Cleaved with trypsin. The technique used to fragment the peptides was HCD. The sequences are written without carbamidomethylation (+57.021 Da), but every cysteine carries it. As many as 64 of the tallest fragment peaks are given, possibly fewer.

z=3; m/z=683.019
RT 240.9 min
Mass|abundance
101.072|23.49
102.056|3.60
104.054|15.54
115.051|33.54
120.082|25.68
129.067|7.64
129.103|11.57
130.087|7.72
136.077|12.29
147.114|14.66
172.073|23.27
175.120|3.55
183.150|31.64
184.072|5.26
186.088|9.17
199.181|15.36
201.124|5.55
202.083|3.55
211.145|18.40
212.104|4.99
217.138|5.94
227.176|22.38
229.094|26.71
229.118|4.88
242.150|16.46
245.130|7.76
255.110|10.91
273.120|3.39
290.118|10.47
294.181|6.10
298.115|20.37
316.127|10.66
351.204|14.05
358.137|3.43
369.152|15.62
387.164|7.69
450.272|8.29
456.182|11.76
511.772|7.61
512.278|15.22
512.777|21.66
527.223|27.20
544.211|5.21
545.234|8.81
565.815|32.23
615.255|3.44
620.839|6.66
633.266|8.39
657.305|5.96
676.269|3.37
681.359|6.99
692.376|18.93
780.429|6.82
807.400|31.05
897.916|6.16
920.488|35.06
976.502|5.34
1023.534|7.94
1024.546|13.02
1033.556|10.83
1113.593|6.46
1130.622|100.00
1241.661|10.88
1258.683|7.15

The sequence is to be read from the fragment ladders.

Charge 3+ and m/z 683.019 put the neutral mass of the precursor at 2046.035 Da.

Stepping through the y ions from the C-terminus, beginning from water plus a proton (19.018):
y1 147.114: +128.096 = K
y2 294.181: +147.067 = F
y3 351.204: +57.023 = G
y4 450.272: +99.068 = V
y6 692.376: +242.104 = a gap consistent with N + Q
y7 807.400: +115.024 = D
y8 920.488: +113.088 = L/I
y10 1130.622: +210.134 = a gap consistent with L/I + P
y11 1258.683: +128.061 = Q
From the final y ion to the full peptide (MH+): 788.36 = a gap (residues unknown)

Here is the b series, read from the N-terminus and starting from a proton (1.007):
b? 115.051: +114.044 = possibly N, or G + G
b? 172.073: +57.022 = G
b? 229.094: +57.021 = G
b? 316.127: +87.033 = S
b? 387.164: +71.037 = A
b? 545.234: +158.070 = a gap consistent with A + S, or G + T
b? 676.269: +131.035 = M

Across the two ladders, b 676.269 to the complement of y 1258.683: 113.10 = L/I

From these steps alone: {114.044}GGSA{158.070}MLQ{210.134}LD{242.104}VGFK. Any L could be I.

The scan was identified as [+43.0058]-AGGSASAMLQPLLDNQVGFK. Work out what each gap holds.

114.044 Da is [+43.0058]-A, whose residues add up to 114.043.
158.070 Da is SA, whose residues add up to 158.069.
210.134 Da is PL, whose residues add up to 210.137.
242.104 Da is NQ, whose residues add up to 242.102.
Total: 2046.020 Da calculated, 2046.035 Da from the precursor.

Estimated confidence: 99%
Explained peaks:
immonium Q 101.072
immonium M 104.054
b1 115.051
immonium F 120.082
y1-H2O 129.103
y1-NH3 130.087
y1 147.114
b2 172.073
int. PL-CO 183.150
int. GGS-H2O 184.072
int. LL-CO 199.181
int. LD-CO 201.124
int. GGS 202.083
int. PL 211.145
int. LL 227.176
b3 229.094
int. LD 229.118
int. LQ 242.150
int. GGSA 273.120
int. SAM 290.118
y2 294.181
b4-H2O 298.115
b4 316.127
y3 351.204
int. DNQ 358.137
b5-H2O 369.152
b5 387.164
y4 450.272
b6-H2O 456.182
b7-H2O 527.223
b7 545.234
y10++ 565.815
y11-H2O++ 620.839
b8 676.269
int. PLLDNQ 681.359
y6 692.376
y7 807.400
y8 920.488
y10-NH3 1113.593
y10 1130.622
y11-NH3 1241.661
y11 1258.683